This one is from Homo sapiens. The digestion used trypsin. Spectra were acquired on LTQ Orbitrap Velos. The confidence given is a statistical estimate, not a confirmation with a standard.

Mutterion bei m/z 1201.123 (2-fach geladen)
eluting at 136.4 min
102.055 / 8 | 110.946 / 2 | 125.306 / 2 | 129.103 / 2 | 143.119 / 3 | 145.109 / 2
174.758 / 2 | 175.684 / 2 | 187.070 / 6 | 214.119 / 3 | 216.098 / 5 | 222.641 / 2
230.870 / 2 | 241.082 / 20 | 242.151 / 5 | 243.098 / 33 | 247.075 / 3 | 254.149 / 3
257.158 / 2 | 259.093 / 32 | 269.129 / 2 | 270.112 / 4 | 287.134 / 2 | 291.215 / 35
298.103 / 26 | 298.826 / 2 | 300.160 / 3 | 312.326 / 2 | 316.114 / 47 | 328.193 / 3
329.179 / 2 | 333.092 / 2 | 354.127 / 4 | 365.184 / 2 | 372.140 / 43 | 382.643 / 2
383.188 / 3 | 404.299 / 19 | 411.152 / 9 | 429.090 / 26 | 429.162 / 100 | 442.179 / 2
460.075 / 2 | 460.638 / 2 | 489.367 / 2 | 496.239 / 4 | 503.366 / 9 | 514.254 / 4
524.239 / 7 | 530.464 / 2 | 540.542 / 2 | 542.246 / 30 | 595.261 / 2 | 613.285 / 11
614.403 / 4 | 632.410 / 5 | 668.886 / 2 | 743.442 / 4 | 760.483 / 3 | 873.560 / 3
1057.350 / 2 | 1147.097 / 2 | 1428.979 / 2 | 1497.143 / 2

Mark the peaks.
102.055: immonium E, 145.109: whole tag, 187.070: int(EG), 214.119: int(VN), 216.098: int(NT), 241.082: int(EE-H2O), 242.151: int(LQ), 243.098: b2, 247.075: int(MD), 259.093: int(EE), 287.134: int(NTA), 291.215: y1, 298.103: int(EEG-H2O), 316.114: int(EEG), 354.127: b3-H2O, 372.140: b3, 404.299: y2, 411.152: b4-H2O, 429.162: b4, 503.366: y3, 514.254: a5, 524.239: b5-H2O, 542.246: b5, 613.285: b6, 614.403: y4-H2O, 632.410: y4, 743.442: y5-NH3, 873.560: y6

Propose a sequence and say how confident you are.
[Acetyl]-AEEGIAAGGVMDVNTALQEVLK[iTRAQ4plex]
Posterior probability: 99%

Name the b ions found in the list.
b2, b3, b4, b5 and b6.

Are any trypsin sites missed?
Missed cleavages: none.